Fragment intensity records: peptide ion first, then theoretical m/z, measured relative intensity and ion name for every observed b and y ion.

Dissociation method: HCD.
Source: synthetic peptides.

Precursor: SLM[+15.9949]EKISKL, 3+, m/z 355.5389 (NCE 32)
	864.4859[118] = y7
	717.4505[353] = y6
	605.2963[259] = b5
	588.4079[411] = y5
	489.2886[118] = y8++
	460.3130[529] = y4
	432.7466[670] = y7++
	348.1588[106] = b3
	347.2289[999] = y3
	294.7076[106] = y5++
	260.1969[599] = y2
	201.1234[329] = b2
	132.1019[694] = y1

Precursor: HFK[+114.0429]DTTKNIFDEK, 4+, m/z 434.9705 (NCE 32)
	893.4727[120] = y7
	844.3948[70] = b6
	765.3777[360] = y6
	651.3348[300] = y5
	642.2994[70] = b4
	605.8011[90] = y10++
	600.3120[110] = b9++
	548.2877[110] = y9++
	543.7700[579] = b8++
	538.2507[909] = y4
	497.7638[120] = y8++
	486.7485[160] = b7++
	447.2400[140] = y7++
	400.5438[50] = b9+++
	391.1823[919] = y3
	285.1346[509] = b2
	276.1554[999] = y2
	147.1128[659] = y1

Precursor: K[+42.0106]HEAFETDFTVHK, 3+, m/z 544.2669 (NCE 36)
	1000.4371[100] = b8
	976.4734[60] = y8
	847.4308[300] = y7
	784.3624[410] = b6
	746.3832[350] = y6
	730.8439[10] = y12++
	655.3198[799] = b5
	631.3562[450] = y5
	562.2745[50] = y9++
	508.2514[999] = b4
	484.2878[380] = y4
	443.2087[40] = b7++
	437.2143[569] = b3
	424.2191[60] = y7++
	392.6848[10] = b6++
	383.2401[180] = y3
	373.6952[40] = y6++
	316.1818[90] = y5++
	308.1717[829] = b2
	284.1717[799] = y2
	254.6293[60] = b4++
	219.1108[10] = b3++
	147.1128[200] = y1

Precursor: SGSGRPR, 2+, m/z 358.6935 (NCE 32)
	629.3478[130] = y6
	572.3263[160] = y5
	542.2681[80] = b6
	485.2943[70] = y4
	445.2154[120] = b5
	315.1775[270] = y6++
	286.6668[120] = y5++
	272.1717[679] = y2
	243.1508[90] = y4++
	232.0928[50] = b3
	175.1190[999] = y1
	145.0608[719] = b2

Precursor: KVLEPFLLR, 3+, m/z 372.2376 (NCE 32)
	714.4185[30] = b6
	645.4083[140] = y5
	567.3501[110] = b5
	548.3555[430] = y4
	470.2973[280] = b4
	401.2871[999] = y3
	341.2547[190] = b3
	323.2078[40] = y5++
	288.2030[500] = y2
	228.1707[40] = b2
	175.1190[519] = y1

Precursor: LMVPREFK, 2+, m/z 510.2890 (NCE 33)
	906.4866[300] = y7
	873.4651[20] = b7
	775.4461[579] = y6
	726.3967[80] = b6
	676.3777[999] = y5
	579.3250[30] = y4
	388.2267[140] = y6++
	344.2002[20] = b3
	338.6925[80] = y5++
	294.1812[130] = y2
	245.1318[669] = b2
	147.1128[250] = y1

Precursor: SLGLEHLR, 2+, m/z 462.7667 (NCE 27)
	724.4100[999] = y6
	667.3886[90] = y5
	637.3304[10] = b6
	554.3045[250] = y4
	425.2619[120] = y3
	419.2507[130] = y7++
	371.2289[20] = b4
	362.7086[400] = y6++
	334.1979[40] = y5++
	288.2030[40] = y2
	277.6559[20] = y4++
	258.1448[140] = b3
	201.1234[190] = b2
	175.1190[60] = y1

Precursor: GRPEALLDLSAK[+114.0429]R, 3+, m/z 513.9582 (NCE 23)
	965.5414[60] = b9
	916.5211[60] = y7
	852.4574[599] = b8
	803.4370[480] = y6
	741.9230[10] = y12++
	737.4304[210] = b7
	688.4100[260] = y5
	683.3779[50] = b12++
	663.8724[10] = y11++
	624.3464[649] = b6
	575.3260[999] = y4
	526.7904[150] = b10++
	515.3062[10] = y8++
	511.2623[150] = b5
	488.2939[330] = y3
	483.2744[290] = b9++
	458.7642[140] = y7++
	440.2252[20] = b4
	426.7323[380] = b8++
	417.2568[130] = y2
	402.2221[160] = y6++
	369.2189[220] = b7++
	344.7086[220] = y5++
	312.6768[100] = b6++
	288.1666[80] = y4++
	214.1299[20] = b2
	175.1190[50] = y1

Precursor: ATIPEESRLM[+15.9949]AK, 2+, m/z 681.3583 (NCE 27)
	1215.6038[10] = b11
	1189.6245[10] = y10
	1144.5667[10] = b10
	1076.5405[529] = y9
	979.4877[30] = y8
	850.4451[30] = y7
	721.4025[20] = y6
	645.8397[20] = y11++
	595.3159[170] = y10++
	538.7739[999] = y9++
	218.1499[20] = y2
	173.0921[50] = b2
	147.1128[20] = y1

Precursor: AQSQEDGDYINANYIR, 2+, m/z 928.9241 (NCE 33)
	1657.7452[290] = y14
	1570.7133[80] = y13
	1442.6547[440] = y12
	1313.6121[589] = y11
	1198.5851[589] = y10
	1141.5636[170] = y9
	1026.5367[619] = y8
	994.3748[20] = b9
	863.4734[470] = y7
	831.3115[40] = b8
	750.3893[999] = y6
	659.2631[30] = b6
	636.3464[360] = y5
	565.3093[300] = y4
	544.2361[70] = b5
	451.2664[220] = y3
	415.1936[60] = b4
	288.2030[200] = y2
	287.1350[180] = b3
	200.1030[779] = b2
	175.1190[320] = y1

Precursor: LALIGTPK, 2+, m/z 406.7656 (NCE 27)
	699.4399[569] = y7
	628.4028[999] = y6
	515.3188[490] = y5
	402.2347[310] = y4
	345.2133[40] = y3
	314.7050[70] = y6++
	298.2125[170] = b3
	244.1656[519] = y2
	185.1284[659] = b2
	147.1128[20] = y1

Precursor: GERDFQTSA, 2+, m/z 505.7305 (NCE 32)
	921.4061[50] = b8
	834.3741[430] = b7
	824.3897[20] = y7
	733.3264[999] = b6
	605.2678[330] = b5
	461.2067[30] = b8++
	458.1994[210] = b4
	417.6907[90] = b7++
	367.1668[60] = b6++
	343.1725[60] = b3
	303.1375[50] = b5++
	278.1347[130] = y3
	187.0713[40] = b2
	177.0870[749] = y2